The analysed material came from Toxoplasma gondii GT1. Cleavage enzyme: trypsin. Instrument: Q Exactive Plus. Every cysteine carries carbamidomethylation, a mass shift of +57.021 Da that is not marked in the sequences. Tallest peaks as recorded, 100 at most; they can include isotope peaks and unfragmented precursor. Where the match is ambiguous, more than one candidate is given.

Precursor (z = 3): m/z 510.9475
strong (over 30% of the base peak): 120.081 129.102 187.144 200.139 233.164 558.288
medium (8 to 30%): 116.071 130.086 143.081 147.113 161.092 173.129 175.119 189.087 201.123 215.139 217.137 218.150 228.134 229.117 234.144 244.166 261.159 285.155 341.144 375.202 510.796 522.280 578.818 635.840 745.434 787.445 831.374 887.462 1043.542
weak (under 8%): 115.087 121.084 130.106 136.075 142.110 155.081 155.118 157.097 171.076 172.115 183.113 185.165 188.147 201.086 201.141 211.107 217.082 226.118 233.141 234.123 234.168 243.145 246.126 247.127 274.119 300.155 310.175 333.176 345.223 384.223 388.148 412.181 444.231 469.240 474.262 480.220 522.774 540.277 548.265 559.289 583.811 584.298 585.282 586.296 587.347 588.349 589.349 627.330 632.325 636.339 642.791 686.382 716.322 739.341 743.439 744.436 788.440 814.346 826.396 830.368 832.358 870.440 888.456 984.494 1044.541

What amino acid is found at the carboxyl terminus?
That is lysine (K).

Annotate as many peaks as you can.
147.113 [y1 +K], 218.150 [y2 +A], 333.176 [y3 +D], 558.288 [y6 +PGA], 686.382 [y7 +K], 887.462 [y9 +SN], 444.231 [y9^2], 1043.542 [y11 +GV], 522.280 [y11^2], 578.818 [y12^2 +L], 635.840 [y13^2 +N], 261.159 [b2 +FI], 375.202 [b3 +N], 129.102 [y1-18], 130.086 [y1-17], 200.139 [y2-18], 201.123 [y2-17], 540.277 [y6-18], 627.330 [y13-17^2], 233.164 [a2], 155.081 [int. PG], 157.097 [int. GV], 226.118 [int. PGA], 228.134 [int. IN], 243.145 [int. NK], 285.155 [int. NLG], 341.144 [int. PGAD], 384.223 [int. NLGV], 412.181 [int. PGADA], 120.081 [immonium F], 121.084 [immonium F isotope], 130.106 [y1-18 isotope], 201.141 [y2-18 isotope], 234.168 [a2 isotope], 559.289 [y6 isotope], 636.339 [y13^2 isotope], 1044.541 [y11 isotope]

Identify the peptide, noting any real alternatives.
FINLGVSNKPGADAK
P(correct): 99%
Next best: -

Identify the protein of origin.
Myosin-D (Q9XYF6), residues 717 to 731.

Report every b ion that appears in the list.
b2 and b3.

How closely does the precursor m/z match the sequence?
A theoretical m/z of 510.9473 puts the error at +0.3 ppm.

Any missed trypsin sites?
There are none.